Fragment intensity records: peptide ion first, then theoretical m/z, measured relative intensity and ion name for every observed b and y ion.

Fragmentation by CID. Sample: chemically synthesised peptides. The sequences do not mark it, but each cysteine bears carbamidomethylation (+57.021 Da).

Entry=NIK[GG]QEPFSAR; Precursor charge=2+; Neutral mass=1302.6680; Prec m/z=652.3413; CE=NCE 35
mz,Relative intensity,Ion
228.134,3,b2
246.156,4,y2
333.188,11,y3
353.680,2,y6^2
417.709,1,y7^2
470.272,56,b3
480.257,4,y4
486.251,1,b7^2
529.767,7,b8^2
538.778,100,y8^2
577.309,87,y5
595.320,73,y9^2
598.331,21,b4
706.352,59,y6
727.373,31,b5
834.410,87,y7
971.495,4,b7
1058.526,4,b8
1076.548,20,y8
1129.564,10,b9
$$$$

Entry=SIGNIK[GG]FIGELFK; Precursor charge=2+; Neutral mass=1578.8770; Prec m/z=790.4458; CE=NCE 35
mz,Relative intensity,Ion
294.181,8,y2
353.710,2,y6^2
372.188,4,b4
407.265,13,y3
485.272,11,b5
536.308,10,y4
548.313,6,y8^2
587.317,1,b10^2
593.329,61,y5
604.856,13,y9^2
643.859,2,b11^2
661.877,13,y10^2
690.388,100,y11^2
706.413,28,y6
727.410,17,b6
746.930,4,y12^2
853.482,62,y7
874.478,9,b7
987.562,25,b8
1044.584,6,b9
1095.620,65,y8
1173.626,10,b10
1208.704,13,y9
1286.710,6,b11
1379.768,10,y11
1433.779,9,b12
$$$$

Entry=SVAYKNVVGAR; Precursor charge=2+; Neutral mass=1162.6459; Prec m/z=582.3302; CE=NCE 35
mz,Relative intensity,Ion
175.119,5,y1
187.108,11,b2
246.156,2,y2
258.145,23,b3
275.155,1,b5^2
303.178,17,y3
332.177,3,b6^2
372.230,18,y7^2
381.711,9,b7^2
402.246,23,y4
421.208,11,b4
431.245,1,b8^2
453.761,33,y8^2
459.756,4,b9^2
489.280,100,y9^2
495.274,5,b10^2
501.314,27,y5
538.814,17,y10^2
549.303,9,b5
615.357,94,y6
663.346,9,b6
743.452,67,y7
762.414,12,b7
861.483,8,b8
906.516,26,y8
918.504,2,b9
977.553,33,y9
989.541,5,b10
$$$$

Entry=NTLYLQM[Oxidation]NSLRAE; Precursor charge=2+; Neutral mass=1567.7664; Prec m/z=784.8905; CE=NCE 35
mz,Relative intensity,Ion
329.182,8,b3
375.199,22,y3
488.283,9,y4
492.245,8,b4
539.271,4,y9^2
575.315,9,y5
605.329,6,b5
620.803,3,y10^2
675.845,100,b11^2
677.345,17,y11^2
689.358,14,y6
711.364,41,b12^2
727.869,3,y12^2
733.388,4,b6
836.393,14,y7
880.423,5,b7
964.452,21,y8
994.466,5,b8
1077.536,25,y9
1081.498,5,b9
1194.582,13,b10
1240.599,20,y10
1350.683,3,b11
1353.683,3,y11
$$$$

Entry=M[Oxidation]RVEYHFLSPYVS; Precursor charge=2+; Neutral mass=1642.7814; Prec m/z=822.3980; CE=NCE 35
mz,Relative intensity,Ion
416.692,3,b6^2
465.234,17,y4
490.226,4,b7^2
532.255,8,b4
546.768,3,b8^2
552.266,11,y5
590.284,15,b9^2
621.295,1,y10^2
638.811,3,b10^2
665.350,6,y6
670.830,1,y11^2
695.318,6,b5
720.342,55,b11^2
748.880,21,y12^2
769.877,100,b12^2
812.419,5,y7
832.377,8,b6
949.478,5,y8
979.445,13,b7
1092.530,29,b8
1112.541,6,y9
1179.562,31,b9
1241.584,1,y10
$$$$